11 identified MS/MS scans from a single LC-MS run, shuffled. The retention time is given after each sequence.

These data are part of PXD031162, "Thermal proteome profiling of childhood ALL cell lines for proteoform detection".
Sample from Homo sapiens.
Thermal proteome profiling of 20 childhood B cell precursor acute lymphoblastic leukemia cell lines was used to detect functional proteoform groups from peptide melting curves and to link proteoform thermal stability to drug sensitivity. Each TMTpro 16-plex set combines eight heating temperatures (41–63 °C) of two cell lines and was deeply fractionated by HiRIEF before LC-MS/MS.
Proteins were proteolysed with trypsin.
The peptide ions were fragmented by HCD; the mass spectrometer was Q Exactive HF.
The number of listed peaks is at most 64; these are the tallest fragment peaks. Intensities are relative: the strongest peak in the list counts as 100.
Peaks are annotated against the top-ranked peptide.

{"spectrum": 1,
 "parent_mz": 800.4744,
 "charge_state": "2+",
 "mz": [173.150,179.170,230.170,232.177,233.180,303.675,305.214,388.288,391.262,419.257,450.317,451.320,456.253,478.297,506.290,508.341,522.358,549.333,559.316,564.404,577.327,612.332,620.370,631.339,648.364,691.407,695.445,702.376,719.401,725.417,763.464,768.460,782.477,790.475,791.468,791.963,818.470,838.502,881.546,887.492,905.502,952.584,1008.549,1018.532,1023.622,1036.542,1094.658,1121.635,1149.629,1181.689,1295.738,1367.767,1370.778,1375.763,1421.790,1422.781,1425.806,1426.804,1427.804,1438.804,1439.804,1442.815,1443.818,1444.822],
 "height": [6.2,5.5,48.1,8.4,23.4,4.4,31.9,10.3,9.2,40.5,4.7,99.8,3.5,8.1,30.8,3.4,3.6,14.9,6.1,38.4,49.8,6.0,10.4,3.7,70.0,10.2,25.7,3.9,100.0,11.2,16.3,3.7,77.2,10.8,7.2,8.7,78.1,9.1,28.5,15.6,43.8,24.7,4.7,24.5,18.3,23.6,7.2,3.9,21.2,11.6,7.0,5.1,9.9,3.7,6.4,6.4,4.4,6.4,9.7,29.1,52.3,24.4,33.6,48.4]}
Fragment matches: b5 (719.401), y1 (451.320), b6 (818.470), y4 (782.477), b4 (648.364), b3 (577.327), b7 (905.502), b1 (419.257), y2 (564.404), intact tag (305.214), b2 (506.290), y5 (881.546), y3 (695.445), y6 (952.584), b8-H2O (1018.532), b8 (1036.542), b9 (1149.629), y7 (1023.622), b7-H2O (887.492), a3 (549.333), y9 (1181.689), a6 (790.475), a4 (620.370), a5 (691.407), a1 (391.262), prec-NH3^2+ (791.963), a2 (478.297), y8 (1094.658), prec-H2O^2+ (791.468), b3-H2O (559.316), a8 (1008.549), b5-NH3 (702.376), a9 (1121.635), b4-NH3 (631.339)
Proposed peptide: (+304.21)-NSAAAVSMLK(+304.21)
Conf.: 0.99
Close rivals: n/a
Retention time: 36.7 min

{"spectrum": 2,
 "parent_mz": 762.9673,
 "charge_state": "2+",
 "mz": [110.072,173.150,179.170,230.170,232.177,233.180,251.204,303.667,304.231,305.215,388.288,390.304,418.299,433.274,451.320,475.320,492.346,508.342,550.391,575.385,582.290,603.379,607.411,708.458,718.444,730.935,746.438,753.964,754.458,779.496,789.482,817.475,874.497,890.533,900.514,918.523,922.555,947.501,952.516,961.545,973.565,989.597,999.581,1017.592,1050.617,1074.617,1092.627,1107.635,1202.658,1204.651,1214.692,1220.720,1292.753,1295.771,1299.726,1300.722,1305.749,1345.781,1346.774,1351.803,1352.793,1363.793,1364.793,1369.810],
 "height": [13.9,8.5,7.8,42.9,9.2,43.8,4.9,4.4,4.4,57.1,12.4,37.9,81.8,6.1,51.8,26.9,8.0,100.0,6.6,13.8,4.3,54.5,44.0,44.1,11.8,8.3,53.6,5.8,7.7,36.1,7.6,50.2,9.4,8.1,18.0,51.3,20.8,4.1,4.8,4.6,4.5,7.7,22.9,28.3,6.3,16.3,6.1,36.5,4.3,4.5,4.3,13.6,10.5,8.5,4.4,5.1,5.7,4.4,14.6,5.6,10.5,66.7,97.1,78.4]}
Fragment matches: y2 (508.342), b1 (418.299), intact tag (305.215), b3 (603.379), b4 (746.438), y1 (451.320), b6 (918.523), b5 (817.475), y4 (708.458), y3 (607.411), a1 (390.304), y8 (1107.635), y5 (779.496), b7 (1017.592), b2 (475.320), b7-H2O (999.581), y6 (922.555), b6-H2O (900.514), b8 (1074.617), a3 (575.385), a4 (718.444), a6 (890.533), a7 (989.597), prec-NH3^2+ (754.458), a5 (789.482), y7 (1050.617), prec-H2O^2+ (753.964)
Proposed peptide: (+304.21)-LGQE(+14.02)ATVGK(+304.21)
Conf.: 0.90
Close rivals: n/a
Retention time: 33.9 min

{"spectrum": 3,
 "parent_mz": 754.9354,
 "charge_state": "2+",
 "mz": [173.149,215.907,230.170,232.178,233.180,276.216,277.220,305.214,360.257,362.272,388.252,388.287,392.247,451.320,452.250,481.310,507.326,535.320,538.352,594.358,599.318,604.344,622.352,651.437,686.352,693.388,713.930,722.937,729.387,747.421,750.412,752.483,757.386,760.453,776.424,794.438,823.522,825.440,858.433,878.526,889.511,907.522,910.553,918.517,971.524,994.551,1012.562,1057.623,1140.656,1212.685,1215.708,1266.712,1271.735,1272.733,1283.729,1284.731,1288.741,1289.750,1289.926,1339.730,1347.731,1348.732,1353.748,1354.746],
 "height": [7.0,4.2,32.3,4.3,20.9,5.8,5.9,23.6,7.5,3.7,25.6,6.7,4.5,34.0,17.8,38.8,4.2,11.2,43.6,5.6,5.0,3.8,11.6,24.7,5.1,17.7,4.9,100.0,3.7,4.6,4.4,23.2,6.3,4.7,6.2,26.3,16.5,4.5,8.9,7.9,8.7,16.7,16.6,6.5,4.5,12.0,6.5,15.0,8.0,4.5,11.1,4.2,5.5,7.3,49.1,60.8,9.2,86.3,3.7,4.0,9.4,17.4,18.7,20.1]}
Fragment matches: prec-CH4SO^2+ (722.937), y2 (538.352), y1 (451.320), b5-CH4SO (794.438), y3 (651.437), intact tag (305.214), y4 (752.483), b1 (452.250), b4-CH4SO (693.388), b6-CH4SO (907.522), y6 (910.553), y5 (823.522), y7 (1057.623), b7-CH4SO (994.551), b3-CH4SO (622.352), b2-CH4SO (535.320), b5 (858.433), b4 (757.386), b3 (686.352), b2 (599.318), b6 (971.524)
Proposed peptide: (+304.21)-M(+15.99)FSATLSK(+304.21)
Conf.: 0.99
Close rivals: n/a
Retention time: 34.9 min

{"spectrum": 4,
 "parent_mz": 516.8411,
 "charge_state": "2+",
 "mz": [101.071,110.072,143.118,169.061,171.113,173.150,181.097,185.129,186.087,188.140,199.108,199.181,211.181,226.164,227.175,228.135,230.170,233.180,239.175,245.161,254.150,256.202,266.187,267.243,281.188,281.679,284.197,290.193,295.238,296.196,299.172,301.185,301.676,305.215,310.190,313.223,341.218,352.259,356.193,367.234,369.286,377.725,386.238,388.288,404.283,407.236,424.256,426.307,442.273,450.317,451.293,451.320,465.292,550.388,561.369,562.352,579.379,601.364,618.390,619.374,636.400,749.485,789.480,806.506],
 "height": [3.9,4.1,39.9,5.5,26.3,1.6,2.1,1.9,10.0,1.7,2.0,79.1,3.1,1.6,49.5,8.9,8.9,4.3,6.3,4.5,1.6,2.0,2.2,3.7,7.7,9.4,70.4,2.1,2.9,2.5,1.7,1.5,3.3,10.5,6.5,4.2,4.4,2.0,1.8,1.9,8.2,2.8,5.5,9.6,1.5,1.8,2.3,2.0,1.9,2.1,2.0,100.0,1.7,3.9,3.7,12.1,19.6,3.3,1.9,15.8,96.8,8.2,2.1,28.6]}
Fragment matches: y1 (451.320), y3 (636.400), a2 (199.181), b3 (284.197), b2 (227.175), LG-CO internal (143.118), y5 (806.506), LG internal (171.113), y2 (579.379), y3-NH3 (619.374), y2-NH3 (562.352), intact tag (305.215), GQ internal (186.087), GLG internal (228.135), y4 (749.485), LGLG internal (341.218), imm(Q) (101.071), y2-H2O (561.369), b3-H2O (266.187), y5-NH3 (789.480), a3 (256.202), y3-H2O (618.390), GLGQ internal (356.193), LGQ internal (299.172)
Proposed peptide: LLGLGQK(+304.21)
Conf.: 0.98
Close rivals: n/a
Retention time: 33.4 min

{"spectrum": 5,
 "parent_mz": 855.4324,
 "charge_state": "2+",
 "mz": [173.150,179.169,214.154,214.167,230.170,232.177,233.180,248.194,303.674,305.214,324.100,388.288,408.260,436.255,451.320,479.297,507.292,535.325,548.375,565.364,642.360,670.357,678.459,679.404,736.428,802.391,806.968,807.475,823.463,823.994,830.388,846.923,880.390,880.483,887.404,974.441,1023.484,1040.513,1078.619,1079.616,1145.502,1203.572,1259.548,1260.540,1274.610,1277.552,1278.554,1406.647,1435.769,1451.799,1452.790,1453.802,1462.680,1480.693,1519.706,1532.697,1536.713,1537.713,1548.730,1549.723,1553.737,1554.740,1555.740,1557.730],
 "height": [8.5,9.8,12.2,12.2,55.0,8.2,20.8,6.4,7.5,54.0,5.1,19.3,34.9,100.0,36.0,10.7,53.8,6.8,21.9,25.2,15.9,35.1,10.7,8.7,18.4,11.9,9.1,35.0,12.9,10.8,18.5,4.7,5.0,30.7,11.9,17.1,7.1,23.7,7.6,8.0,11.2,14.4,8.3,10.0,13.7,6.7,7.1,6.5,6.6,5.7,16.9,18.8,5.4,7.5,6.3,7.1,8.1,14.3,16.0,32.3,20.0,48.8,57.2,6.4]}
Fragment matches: b1 (436.255), intact tag (305.214), b2 (507.292), y1 (451.320), b3 (670.357), a1 (408.260), y6 (880.483), y2 (565.364), y7 (1040.513), b4 (830.388), y4 (736.428), b6 (974.441), a3 (642.360), y8 (1203.572), y9 (1274.610), y5 (823.463), a4 (802.391), b5 (887.404), b8 (1145.502), a2 (479.297), b9 isotope (1260.540), y3 (679.404), b9 (1259.548), y7-NH3 (1023.484), YC(+57.02) internal (324.100), prec-NH3^2+ (846.923)
Proposed peptide: (+304.21)-MAYC(+57.02)GSGNNK(+304.21)
Conf.: 0.99
Close rivals: n/a
Retention time: 26.0 min

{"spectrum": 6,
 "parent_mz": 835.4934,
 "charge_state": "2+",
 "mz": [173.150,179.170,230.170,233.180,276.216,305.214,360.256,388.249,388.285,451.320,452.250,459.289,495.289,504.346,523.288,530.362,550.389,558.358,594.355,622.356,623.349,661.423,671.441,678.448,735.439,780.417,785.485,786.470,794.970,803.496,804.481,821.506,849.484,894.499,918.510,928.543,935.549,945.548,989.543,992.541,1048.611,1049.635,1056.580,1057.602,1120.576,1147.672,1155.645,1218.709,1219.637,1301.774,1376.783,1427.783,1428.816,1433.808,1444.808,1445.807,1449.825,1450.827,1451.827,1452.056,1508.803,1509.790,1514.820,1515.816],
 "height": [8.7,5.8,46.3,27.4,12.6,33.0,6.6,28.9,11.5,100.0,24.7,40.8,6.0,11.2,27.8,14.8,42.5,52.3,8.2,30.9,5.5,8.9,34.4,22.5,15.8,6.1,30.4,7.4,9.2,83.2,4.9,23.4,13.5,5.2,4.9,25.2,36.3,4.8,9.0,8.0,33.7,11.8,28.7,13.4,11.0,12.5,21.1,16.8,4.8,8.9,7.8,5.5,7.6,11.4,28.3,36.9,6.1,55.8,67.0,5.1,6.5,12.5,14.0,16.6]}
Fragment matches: y1 (451.320), y4-H2O (803.496), b3-CH4SO (558.358), y2 (550.389), b2-CH4SO (459.289), y5 (935.549), b4-CH4SO (671.441), intact tag (305.214), b3 (622.356), b5-CH4SO (785.485), b2 (523.288), b6-CH4SO (928.543), b1 (452.250), y4 (821.506), y3 (678.448), b4 (735.439), b5 (849.484), y3-NH3 (661.423), a3 (594.355), b6 (992.541), a2 (495.289), y4-NH3 (804.481)
Proposed peptide: (+304.21)-M(+15.99)AVLNE(+14.02)QVK(+304.21)
Conf.: 0.90
Close rivals: n/a
Retention time: 35.4 min

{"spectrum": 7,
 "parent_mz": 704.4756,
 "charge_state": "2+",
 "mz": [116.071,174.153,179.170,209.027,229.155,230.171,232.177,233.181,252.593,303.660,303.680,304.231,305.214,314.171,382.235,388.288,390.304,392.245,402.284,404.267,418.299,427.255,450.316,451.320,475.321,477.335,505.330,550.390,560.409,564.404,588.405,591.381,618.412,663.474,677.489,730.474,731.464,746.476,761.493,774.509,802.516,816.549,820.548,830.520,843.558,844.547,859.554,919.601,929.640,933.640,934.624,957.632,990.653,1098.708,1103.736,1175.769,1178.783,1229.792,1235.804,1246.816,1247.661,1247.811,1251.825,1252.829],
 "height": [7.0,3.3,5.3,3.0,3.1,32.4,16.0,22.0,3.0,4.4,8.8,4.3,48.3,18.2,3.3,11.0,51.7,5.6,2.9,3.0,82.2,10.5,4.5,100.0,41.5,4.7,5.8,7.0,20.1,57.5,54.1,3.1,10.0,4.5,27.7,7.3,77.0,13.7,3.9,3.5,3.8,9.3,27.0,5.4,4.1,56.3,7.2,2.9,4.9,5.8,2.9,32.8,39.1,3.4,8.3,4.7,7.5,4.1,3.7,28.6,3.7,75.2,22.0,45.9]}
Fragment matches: y1 (451.320), b1 (418.299), b4 (731.464), y2 (564.404), b5 (844.547), b3 (588.405), a1 (390.304), intact tag (305.214), b2 (475.321), y6 (990.653), b6 (957.632), y3 (677.489), y4 (820.548), a3 (560.409), GIE(+14.02) internal (314.171), GIE(+14.02)I internal (427.255), a5 (816.549), y5 (933.640), a6 (929.640)
Proposed peptide: (+304.21)-IGIE(+14.02)IIK(+304.21)
Conf.: 0.90
Close rivals: n/a
Retention time: 48.3 min

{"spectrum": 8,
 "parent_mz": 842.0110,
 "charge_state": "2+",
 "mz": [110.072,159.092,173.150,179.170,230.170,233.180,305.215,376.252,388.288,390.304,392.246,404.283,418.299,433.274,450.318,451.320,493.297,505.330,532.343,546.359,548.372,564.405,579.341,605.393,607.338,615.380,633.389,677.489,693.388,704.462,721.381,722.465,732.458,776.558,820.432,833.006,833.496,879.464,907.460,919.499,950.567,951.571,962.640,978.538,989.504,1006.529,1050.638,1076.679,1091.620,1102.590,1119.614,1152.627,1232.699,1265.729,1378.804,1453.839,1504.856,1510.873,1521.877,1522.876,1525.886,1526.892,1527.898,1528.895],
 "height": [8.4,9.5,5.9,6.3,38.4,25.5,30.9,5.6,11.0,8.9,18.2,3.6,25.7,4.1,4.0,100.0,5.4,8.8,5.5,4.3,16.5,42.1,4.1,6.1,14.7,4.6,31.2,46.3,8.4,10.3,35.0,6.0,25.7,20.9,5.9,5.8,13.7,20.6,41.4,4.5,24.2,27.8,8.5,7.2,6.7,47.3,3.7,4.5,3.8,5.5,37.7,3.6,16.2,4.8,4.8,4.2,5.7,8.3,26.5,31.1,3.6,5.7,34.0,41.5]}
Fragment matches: y1 (451.320), b6 (1006.529), y3 (677.489), y2 (564.405), b5 (907.460), b7 (1119.614), b4 (721.381), intact tag (305.215), y4 (776.558), a5 (879.464), b1 (392.246), b8 (1232.699), b3 (607.338), prec-NH3^2+ (833.496), imm(W) (159.092), y5 (962.640), a4 (693.388), a6 (978.538), b6-NH3 (989.504), prec-H2O^2+ (833.006), b7-NH3 (1102.590), b2 (493.297), y6 (1076.679), a3 (579.341), a7 (1091.620)
Proposed peptide: (+304.21)-STNNWVLIK(+304.21)
Conf.: 0.99
Close rivals: n/a
Retention time: 43.5 min

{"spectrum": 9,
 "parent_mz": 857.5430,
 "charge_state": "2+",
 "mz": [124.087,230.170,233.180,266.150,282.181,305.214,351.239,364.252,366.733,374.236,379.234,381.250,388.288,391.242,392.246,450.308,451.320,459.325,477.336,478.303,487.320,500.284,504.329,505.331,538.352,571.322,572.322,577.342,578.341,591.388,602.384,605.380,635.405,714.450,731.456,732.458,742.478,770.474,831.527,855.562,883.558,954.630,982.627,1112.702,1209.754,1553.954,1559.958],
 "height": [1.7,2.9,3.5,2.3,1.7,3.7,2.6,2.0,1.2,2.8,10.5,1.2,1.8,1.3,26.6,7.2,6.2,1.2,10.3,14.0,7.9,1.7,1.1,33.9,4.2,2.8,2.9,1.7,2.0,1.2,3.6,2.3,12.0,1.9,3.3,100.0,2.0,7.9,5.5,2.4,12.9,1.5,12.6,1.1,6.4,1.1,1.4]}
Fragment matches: y4 (732.458), b2 (505.331), b1 (392.246), PPALV internal (478.303), b6 (883.558), b7 (982.627), y3 (635.405), LPPA internal (379.234), a2 (477.336), b2-H2O (487.320), b5 (770.474), y9 (1209.754), y1 (451.320), y5 (831.527), y2 (538.352), intact tag (305.214), b3 (602.384), a6 (855.562), y9^2+ (605.380), PPA internal (266.150), a5 (742.478), a1 (364.252), y4-H2O (714.450), PAL internal (282.181), a7 (954.630), PALV internal (381.250), y8 (1112.702)
Proposed peptide: (+304.21)-SLPPALVPPSK(+304.21)
Conf.: 0.99
Close rivals: n/a
Retention time: 43.3 min

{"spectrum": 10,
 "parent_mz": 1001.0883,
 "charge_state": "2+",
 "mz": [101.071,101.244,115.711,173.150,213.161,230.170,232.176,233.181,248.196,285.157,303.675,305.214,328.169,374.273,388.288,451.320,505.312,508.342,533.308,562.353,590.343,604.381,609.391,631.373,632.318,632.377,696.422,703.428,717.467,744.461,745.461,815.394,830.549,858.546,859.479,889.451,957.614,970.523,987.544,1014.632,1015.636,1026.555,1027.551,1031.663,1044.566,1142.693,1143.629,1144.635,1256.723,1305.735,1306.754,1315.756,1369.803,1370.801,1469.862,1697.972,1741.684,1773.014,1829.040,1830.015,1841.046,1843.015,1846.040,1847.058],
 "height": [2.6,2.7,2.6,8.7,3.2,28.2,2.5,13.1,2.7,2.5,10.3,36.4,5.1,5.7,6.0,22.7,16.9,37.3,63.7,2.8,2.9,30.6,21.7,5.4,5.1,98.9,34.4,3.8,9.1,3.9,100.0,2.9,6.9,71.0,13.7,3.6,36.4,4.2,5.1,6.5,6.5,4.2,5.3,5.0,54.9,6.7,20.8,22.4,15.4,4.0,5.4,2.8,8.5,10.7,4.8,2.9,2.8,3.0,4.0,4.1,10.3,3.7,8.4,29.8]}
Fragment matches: b4 (745.461), b3 (632.377), b5 (858.546), b2 (533.308), y7 (1044.566), y2 (508.342), b6 (957.614), intact tag (305.214), y4 (696.422), a3 (604.381), y1 (451.320), y8 isotope (1144.635), y3 (609.391), y8 (1143.629), a2 (505.312), y9 (1256.723), y5 (859.479), y10 isotope (1370.801), a4 (717.467), y10 (1369.803), a5 (830.549), b8 (1142.693), b7 isotope (1015.636), b7 (1014.632), a1 (374.273), y7-H2O isotope (1027.551), y6 (987.544), y6-NH3 (970.523), y7-H2O (1026.555), VL internal (213.161), imm(Q) (101.071), VGQ internal (285.157)
Proposed peptide: (+304.21)-PMVLLVGQYSTGK(+304.21)
Conf.: 0.99
Close rivals: n/a
Retention time: 50.6 min

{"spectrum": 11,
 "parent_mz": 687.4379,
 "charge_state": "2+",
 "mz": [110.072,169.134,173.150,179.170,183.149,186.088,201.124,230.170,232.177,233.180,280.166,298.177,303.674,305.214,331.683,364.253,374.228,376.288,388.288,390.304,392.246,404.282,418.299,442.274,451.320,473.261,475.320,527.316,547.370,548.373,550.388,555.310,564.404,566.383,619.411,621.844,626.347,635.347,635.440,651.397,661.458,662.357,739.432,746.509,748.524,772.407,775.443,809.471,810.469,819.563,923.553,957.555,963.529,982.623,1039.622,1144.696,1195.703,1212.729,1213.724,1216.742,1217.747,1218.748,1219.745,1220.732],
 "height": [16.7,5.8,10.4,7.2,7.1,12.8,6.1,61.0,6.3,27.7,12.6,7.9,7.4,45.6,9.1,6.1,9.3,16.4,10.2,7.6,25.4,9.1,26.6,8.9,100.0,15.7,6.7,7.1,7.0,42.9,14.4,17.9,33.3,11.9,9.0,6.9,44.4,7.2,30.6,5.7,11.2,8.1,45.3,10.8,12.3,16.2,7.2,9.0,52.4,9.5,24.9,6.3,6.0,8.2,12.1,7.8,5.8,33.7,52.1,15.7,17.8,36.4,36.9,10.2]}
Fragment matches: y1 (451.320), b5 (810.469), intact tag (305.214), b4 (739.432), b3 (626.347), y2 (564.404), y3 (635.440), b1 (392.246), b6 (923.553), b2 (555.310), y4 (748.524), y5 (819.563), y6 (982.623), a2 (527.316), a1 (364.253)
Proposed peptide: (+304.21)-SYALALK(+304.21)
Conf.: 0.99
Close rivals: n/a
Retention time: 39.1 min